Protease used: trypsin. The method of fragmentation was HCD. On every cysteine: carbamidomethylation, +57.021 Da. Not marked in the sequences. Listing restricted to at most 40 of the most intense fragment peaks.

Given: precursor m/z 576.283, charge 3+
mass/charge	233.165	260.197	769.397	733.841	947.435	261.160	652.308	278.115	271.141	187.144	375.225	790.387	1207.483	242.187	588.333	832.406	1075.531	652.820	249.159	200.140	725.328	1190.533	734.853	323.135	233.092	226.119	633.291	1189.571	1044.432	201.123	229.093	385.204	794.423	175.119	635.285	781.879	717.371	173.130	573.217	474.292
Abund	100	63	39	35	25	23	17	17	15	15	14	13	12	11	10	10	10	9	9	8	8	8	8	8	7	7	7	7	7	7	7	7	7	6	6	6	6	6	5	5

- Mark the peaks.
  260.197 = y2 +IK, 375.225 = y3 +D, 474.292 = y4 +V, 588.333 = y5 +N, 717.371 = y6 +E, 832.406 = y7 +D, 947.435 = y8 +D, 1075.531 = y9 +K, 1189.571 = y10 +N, 733.841 = y12^2 +YN, 790.387 = y13^2 +L, 261.160 = b2 +FL, 652.308 = b5 +YNN, 242.187 = y2-18, 781.879 = y13-17^2, 635.285 = b5-17, 725.328 = b12-18^2, 233.165 = a2, 229.093 = internal NN, 278.115 = internal YN

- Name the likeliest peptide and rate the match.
  FLYNNKDDENVDIK
Reliability: 99%

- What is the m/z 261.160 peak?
  At m/z 261.160: b2, corresponding to the first 2 residues (FL), charge 1+.

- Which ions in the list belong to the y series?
  y2, y3, y4, y5, y6, y7, y8, y9, y10, y12 and y13.

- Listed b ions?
  b2 and b5.

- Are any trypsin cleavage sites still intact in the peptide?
  The sequence shows 1: after K6.